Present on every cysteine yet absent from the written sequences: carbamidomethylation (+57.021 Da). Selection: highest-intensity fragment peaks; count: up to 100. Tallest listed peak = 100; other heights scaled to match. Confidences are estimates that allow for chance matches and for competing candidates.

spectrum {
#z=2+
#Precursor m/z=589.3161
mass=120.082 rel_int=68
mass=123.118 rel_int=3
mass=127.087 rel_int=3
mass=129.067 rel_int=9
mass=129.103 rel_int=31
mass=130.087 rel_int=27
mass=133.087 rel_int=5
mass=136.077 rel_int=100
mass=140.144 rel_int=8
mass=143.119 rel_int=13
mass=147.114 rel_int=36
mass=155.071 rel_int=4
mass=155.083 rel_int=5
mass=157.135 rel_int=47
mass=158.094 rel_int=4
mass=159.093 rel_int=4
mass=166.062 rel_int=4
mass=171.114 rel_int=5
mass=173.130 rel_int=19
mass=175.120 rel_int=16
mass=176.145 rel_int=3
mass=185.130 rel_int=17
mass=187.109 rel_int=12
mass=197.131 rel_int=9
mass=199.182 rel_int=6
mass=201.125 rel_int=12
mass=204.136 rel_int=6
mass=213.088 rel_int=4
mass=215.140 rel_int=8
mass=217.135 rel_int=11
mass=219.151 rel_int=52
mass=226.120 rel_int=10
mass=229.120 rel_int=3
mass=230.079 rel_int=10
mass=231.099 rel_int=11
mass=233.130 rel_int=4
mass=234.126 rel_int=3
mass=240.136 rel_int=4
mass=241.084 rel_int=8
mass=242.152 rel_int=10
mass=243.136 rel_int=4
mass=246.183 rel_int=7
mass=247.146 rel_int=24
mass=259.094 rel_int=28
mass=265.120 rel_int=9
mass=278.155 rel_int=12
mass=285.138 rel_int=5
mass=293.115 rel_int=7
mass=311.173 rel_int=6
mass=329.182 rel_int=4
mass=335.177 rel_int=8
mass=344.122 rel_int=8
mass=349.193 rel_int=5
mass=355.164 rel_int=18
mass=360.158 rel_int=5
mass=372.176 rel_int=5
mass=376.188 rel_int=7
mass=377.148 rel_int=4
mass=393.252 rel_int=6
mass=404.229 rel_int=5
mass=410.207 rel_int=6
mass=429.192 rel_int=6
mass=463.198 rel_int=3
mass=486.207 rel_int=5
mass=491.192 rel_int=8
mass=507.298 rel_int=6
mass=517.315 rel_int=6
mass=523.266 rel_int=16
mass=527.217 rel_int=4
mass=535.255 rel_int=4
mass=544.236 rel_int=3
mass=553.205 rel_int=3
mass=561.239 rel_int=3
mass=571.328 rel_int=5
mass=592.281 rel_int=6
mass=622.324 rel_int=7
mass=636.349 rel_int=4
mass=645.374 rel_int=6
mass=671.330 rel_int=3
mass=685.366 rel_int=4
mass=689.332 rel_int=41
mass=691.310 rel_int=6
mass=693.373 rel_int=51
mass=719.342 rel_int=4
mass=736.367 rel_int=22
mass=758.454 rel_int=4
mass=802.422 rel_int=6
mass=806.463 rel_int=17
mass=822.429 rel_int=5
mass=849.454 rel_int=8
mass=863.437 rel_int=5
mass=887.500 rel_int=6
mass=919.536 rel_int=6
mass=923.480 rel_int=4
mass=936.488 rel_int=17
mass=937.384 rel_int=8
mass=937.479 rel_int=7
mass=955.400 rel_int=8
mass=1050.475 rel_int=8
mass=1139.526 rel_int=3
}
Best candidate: EELIGIAYNR (prob. 99%)
Monoisotopic mass: 1176.6139 Da
Error: +3.2 ppm
Backbone bonds with an ion: 6 of 9
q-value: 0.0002
Protein: Fermitin family homolog 2 (FERMT2, Q96AC1)
Location: 583-592
Protein's organism: Homo sapiens
Fragment annotation:
* 136.08 = immonium Y
* 158.09 = y1-NH3+
* 175.12 = y1+
* 231.10 = a2+
* 241.08 = b2-H2O+
* 242.15 = internal GIA
* 259.09 = b2+
* 372.18 = b3+
* 523.27 = y4+
* 636.35 = y5+
* 693.37 = y6+
* 806.46 = y7+
* 919.54 = y8+

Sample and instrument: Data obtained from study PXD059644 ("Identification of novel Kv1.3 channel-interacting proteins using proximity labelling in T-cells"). organism=Homo sapiens. Sample conditions: strain: Jurkat clone E6-1; material: cells; medium: RPMI-1640 with 10% FBS. The digestion used trypsin. Analysis was carried out on Q Exactive. Peaks come from MaxQuant's processed lists, in which most multiply charged fragments are given as 1+.